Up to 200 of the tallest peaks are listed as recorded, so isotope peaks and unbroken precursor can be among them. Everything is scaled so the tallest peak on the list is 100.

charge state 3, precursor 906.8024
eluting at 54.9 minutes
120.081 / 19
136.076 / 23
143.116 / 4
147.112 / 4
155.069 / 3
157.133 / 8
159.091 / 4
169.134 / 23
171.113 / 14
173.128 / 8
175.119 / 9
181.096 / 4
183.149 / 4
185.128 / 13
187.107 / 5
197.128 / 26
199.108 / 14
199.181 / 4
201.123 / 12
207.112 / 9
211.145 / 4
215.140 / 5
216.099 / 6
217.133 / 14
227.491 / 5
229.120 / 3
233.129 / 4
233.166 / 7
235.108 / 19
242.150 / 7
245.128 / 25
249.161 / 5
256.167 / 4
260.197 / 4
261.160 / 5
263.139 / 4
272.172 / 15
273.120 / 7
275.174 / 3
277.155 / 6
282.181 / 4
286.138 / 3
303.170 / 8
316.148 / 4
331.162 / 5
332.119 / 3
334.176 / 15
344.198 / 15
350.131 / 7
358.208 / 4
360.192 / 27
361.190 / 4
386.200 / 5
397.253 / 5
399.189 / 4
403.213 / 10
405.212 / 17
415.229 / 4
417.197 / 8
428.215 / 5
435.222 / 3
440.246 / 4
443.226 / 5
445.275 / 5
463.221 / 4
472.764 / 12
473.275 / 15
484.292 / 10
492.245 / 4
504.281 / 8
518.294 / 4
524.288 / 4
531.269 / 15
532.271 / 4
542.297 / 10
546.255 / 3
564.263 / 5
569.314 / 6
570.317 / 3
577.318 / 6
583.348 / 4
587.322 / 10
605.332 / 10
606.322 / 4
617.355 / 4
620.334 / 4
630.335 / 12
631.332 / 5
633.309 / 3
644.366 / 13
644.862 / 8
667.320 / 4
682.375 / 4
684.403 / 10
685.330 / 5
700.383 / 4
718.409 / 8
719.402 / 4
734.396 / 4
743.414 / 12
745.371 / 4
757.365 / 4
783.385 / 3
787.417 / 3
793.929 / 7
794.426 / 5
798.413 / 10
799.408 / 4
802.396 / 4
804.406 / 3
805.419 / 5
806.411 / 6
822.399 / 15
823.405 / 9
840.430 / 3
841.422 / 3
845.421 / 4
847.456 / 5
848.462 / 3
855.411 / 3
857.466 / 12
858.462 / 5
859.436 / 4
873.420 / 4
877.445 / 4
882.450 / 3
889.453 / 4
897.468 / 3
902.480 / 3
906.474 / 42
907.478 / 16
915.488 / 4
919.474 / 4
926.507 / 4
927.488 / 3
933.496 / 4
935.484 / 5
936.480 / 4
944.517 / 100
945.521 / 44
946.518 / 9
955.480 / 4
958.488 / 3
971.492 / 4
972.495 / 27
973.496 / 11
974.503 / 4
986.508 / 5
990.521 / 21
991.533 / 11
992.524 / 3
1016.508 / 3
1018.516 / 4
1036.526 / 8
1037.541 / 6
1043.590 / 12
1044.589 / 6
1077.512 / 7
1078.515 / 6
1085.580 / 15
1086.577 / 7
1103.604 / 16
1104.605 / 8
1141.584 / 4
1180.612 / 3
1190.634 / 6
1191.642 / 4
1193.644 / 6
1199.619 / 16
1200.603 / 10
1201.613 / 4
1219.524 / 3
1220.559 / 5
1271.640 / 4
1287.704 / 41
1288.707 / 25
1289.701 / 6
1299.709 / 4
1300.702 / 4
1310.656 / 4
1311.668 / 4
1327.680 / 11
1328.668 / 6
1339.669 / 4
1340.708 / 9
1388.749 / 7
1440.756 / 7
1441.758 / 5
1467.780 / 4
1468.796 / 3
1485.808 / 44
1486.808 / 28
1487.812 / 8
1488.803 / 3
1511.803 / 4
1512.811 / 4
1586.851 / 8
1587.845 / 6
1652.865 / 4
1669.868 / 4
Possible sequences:
1. AYVAVLGDIM(ox)GTALQNLDNLVQMPR (0.99)
Modifications: oxidation on M10 | Molecular formula: C118H196N32O37S2 | Theoretical neutral mass: 2717.3881 Da | From protein: Alpha-2-macroglobulin like 1 (A2ML1, F1MB32) | Residues: 948-972 | Neutral mass: 2717.385 Da
Peaks accounted for: 136.076 imm. Y, 175.119 y1, 207.112 a2, 235.108 b2, 272.172 y2, 286.138 internal-LGD, 334.176 b3, 403.213 y3, 405.212 b4, 504.281 b5, 531.269 y4, 532.271 y4 M+1, 617.355 b6, 630.335 y5, 743.414 y6, 798.413 y14-17^2, 840.430 y7-17, 857.466 y7, 858.462 y7 M+1, 955.480 y8-17, 972.495 y8, 973.496 y8 M+1, 974.503 y8 M+2, 1085.580 y9, 1086.577 y9 M+1, 1199.619 y10, 1310.656 y11-17, 1311.668 y11-17 M+1, 1327.680 y11, 1440.756 y12, 1441.758 y12 M+1, 1511.803 y13, 1512.811 y13 M+1, 1652.865 y15-17, 1669.868 y15

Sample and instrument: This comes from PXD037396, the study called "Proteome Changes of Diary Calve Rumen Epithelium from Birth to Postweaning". Sample origin: Bos taurus. Experimental condition: strain: Holstein; material: rumen epithelium. The proteins underwent trypsin digestion. Instrument = Q Exactive HF; fragmentation = HCD.